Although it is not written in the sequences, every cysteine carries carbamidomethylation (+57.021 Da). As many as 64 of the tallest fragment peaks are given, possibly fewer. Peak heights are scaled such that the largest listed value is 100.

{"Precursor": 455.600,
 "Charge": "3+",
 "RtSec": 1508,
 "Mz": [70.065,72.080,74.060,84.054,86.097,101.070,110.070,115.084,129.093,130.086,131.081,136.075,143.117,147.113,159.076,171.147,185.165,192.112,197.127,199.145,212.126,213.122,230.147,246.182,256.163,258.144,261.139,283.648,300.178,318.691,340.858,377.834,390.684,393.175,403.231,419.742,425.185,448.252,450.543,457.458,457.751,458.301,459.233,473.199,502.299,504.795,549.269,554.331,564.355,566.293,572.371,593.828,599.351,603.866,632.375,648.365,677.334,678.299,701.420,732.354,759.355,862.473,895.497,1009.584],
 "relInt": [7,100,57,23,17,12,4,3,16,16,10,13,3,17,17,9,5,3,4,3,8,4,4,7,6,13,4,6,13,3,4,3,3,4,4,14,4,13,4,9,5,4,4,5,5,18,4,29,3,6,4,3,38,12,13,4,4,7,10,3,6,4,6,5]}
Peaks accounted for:
- y(1), 147.11
- y(1) 2+, 74.06
- y(2), 246.18
- y(6), 572.37
- y(7), 701.42
- y(8) 2+, 419.74
- y(9), 895.50
- y(9) 2+, 448.25
- y(10) 2+, 504.80
- y(11) 2+, 554.33
- y(12) 2+, 603.87
- y(13) 2+, 632.38
- b(2), 159.08
- b(3), 258.14
- y(1)-NH3, 130.09
- a(2), 131.08
- a(3), 230.15
- int VV-CO, 171.15
- int VV, 199.15
- int GVV, 256.16
- V immonium, 72.08
- L/I immonium, 86.10
- H immonium, 110.07
ID: TGVVLGHEGIGVVK
Certainty: 99%
Competing matches: nothing close
PTMs: none
Formula: C61H105N17O18
Bonds covered: 10 of 13
Taxon: Pseudomonas taiwanensis
Residues the ladder does not order: G9-V12

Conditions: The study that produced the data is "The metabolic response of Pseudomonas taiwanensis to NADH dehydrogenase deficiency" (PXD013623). The origin of the sample is Pseudomonas taiwanensis. Recorded for this sample: strain: VLB120; material: cells. Digestion protease: trypsin. Note that the instrument was 6550 iFunnel Q-TOF LC/MS.